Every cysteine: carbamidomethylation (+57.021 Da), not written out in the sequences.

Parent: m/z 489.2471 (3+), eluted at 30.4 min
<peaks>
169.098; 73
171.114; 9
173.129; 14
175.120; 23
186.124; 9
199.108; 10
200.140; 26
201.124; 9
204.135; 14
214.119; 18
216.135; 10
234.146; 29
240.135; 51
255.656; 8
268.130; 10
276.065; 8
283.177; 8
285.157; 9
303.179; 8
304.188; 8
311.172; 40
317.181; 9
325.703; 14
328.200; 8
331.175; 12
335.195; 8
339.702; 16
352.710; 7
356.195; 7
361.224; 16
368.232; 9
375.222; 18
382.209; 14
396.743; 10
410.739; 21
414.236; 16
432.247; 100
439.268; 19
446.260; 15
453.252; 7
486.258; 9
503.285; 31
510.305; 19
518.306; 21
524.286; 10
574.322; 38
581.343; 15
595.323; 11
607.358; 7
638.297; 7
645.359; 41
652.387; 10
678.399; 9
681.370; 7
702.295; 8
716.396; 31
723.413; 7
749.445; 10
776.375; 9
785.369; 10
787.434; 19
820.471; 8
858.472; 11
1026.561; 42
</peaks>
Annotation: 518.306 [y5], 681.370 [y6 +Y], 486.258 [b4], 785.369 [b7 +PSD], 240.135 [b2-H2O]
Proposed peptide: KEDLPSDYGGTRK
Match probability: 90%
Not ruled out: -
Molecular formula: C62H100N18O23; Mass error: -1.0 ppm; Share of listed intensity explained: 9%; Cleavages seen: 3 of 12; Source protein: CRAL-TRIO domain-containing protein (A0A8R2AJK6); Order not shown by the fragments: K1-L4, P5-D7, G9-K13

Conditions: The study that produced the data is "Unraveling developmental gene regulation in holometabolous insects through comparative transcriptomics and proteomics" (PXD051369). The sample under study is from Bombyx mori. Sample details: material: whole animal; time: pupa, day 3 post-pupation; stage: pupa. Digestion was done with trypsin. Tandem mass spectra were obtained on Orbitrap Exploris 480 by means of HCD fragmentation.